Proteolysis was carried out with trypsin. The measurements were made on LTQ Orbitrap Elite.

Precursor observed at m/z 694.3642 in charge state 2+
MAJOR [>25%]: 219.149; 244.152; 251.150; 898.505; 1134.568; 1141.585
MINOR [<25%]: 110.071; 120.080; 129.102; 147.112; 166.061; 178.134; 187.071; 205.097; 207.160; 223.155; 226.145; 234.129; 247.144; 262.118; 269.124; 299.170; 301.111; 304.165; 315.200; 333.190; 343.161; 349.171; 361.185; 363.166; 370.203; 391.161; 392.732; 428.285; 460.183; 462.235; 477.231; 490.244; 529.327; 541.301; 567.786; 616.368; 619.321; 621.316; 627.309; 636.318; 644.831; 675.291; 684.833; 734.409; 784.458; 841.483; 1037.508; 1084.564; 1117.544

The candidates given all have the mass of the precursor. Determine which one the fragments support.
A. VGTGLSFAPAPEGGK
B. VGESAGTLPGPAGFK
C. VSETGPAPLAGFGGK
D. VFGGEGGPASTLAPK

D, that is, VFGGEGGPASTLAPK.

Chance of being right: 99%
Peak annotations:
| m/z | ion |
|---|---|
| 147.112 | y1 |
| 315.200 | y3 |
| 428.285 | y4 |
| 529.327 | y5 |
| 616.368 | y6 |
| 784.458 | y8 |
| 392.732 | y8++ |
| 841.483 | y9 |
| 898.505 | y10 |
| 1084.564 | y12 |
| 1141.585 | y13 |
| 644.831 | y14++ |
| 247.144 | b2 |
| 304.165 | b3 |
| 361.185 | b4 |
| 129.102 | y1-H2O |
| 636.318 | y14-NH3++ |
| 219.149 | a2 |
| 333.190 | a4 |
| 187.071 | internal GE |
| 205.097 | internal FG |
| 262.118 | internal FGG |
| 391.161 | internal FGGE |
| 541.301 | internal PASTLA |
| 120.080 | immonium F |